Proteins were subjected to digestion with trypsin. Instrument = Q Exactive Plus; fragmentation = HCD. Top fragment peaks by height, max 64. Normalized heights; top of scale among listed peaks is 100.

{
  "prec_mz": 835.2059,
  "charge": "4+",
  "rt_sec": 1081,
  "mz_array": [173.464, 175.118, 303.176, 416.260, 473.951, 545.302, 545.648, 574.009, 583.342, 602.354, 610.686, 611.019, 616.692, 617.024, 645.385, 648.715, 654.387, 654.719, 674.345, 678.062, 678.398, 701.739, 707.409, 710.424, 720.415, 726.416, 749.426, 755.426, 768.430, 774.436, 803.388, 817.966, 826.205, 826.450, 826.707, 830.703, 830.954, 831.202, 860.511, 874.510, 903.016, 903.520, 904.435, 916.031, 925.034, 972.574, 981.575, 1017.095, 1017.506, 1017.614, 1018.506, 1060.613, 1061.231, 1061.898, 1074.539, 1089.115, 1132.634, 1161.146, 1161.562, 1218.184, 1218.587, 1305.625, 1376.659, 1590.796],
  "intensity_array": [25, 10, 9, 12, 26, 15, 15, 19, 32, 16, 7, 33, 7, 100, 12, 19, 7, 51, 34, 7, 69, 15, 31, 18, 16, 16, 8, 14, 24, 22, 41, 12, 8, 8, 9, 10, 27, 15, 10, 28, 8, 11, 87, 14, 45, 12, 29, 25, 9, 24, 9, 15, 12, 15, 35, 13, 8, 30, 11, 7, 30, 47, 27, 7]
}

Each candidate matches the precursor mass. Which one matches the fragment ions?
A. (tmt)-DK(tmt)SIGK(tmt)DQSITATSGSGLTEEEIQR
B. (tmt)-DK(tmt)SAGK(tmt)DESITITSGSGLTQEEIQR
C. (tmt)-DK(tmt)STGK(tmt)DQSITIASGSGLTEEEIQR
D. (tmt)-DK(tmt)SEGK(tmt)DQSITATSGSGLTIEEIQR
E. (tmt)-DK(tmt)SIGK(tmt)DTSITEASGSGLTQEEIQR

(C)
b and y ions matched: 22 for A, 7 for B, 33 for C, 5 for D and 7 for E.

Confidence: very strong, 99%
Peak annotations: y(1) = 175.12; y(2) = 303.18; y(3) = 416.26; b(7)+++ = 473.95; y(4) = 545.30; b(9)+++ = 545.65; b(10)+++ = 583.34; b(11)+++ = 617.02; b(12)+++ = 654.72; y(5) = 674.35; b(13)+++ = 678.40; b(14)+++ = 707.41; b(7)++ = 710.42; b(15)+++ = 726.42; b(16)+++ = 755.43; b(17)+++ = 774.44; y(6) = 803.39; b(9)++ = 817.97; precursor-H2O++++ = 830.70; precursor-NH3++++ = 830.95; precursor-NH3++++ isotope = 831.20; b(10)++ = 874.51; y(7) = 904.44; b(11)-H2O++ = 916.03; b(11)++ = 925.03; b(12)-H2O++ = 972.57; b(12)++ = 981.58; b(13)++ = 1017.10; b(14)++ = 1060.61; y(9) = 1074.54; b(15)++ = 1089.12; b(16)++ = 1132.63; b(17)++ = 1161.15; y(10) = 1161.56; y(11) = 1218.59; y(12) = 1305.63; y(13) = 1376.66; y(15) = 1590.80